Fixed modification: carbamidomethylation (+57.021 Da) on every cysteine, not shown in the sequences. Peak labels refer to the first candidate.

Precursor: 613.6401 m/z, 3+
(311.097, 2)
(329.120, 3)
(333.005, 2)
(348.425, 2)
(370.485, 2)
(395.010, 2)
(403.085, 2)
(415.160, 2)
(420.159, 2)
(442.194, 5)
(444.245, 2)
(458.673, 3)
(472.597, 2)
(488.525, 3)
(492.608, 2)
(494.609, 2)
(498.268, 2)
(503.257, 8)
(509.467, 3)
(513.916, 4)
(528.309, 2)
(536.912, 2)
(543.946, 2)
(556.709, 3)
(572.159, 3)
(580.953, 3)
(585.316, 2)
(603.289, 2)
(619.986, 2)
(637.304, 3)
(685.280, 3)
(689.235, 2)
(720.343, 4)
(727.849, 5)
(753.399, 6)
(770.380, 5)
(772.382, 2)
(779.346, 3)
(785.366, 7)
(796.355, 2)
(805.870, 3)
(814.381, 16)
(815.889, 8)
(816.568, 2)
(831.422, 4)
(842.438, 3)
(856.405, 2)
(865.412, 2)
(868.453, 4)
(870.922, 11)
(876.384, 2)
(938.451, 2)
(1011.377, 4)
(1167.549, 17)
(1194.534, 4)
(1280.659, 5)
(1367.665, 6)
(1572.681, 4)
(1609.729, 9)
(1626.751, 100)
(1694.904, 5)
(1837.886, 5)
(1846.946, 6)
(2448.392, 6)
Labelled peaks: internal NDAN at 415.160, y5 at 503.257, y14(2+) at 727.849, y7 at 753.399, y15(2+) at 785.366, y11 at 1167.549, y13 at 1367.665, y16-NH3 at 1609.729, y16 at 1626.751
Top hit: VIGDSSINDANHISGPSR
Estimated probability: 0.90
Modified residues: none
Calculated monoisotopic mass: 1837.8919 Da
Precursor mass error: +3.6 ppm
Intensity explained: 46%
Backbone bonds with an ion: 7 of 17
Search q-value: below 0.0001

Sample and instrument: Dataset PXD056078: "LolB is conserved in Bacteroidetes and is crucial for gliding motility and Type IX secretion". The sample was prepared from Flavobacterium johnsoniae. Cleaved with trypsin. The spectra were recorded on timsTOF Pro.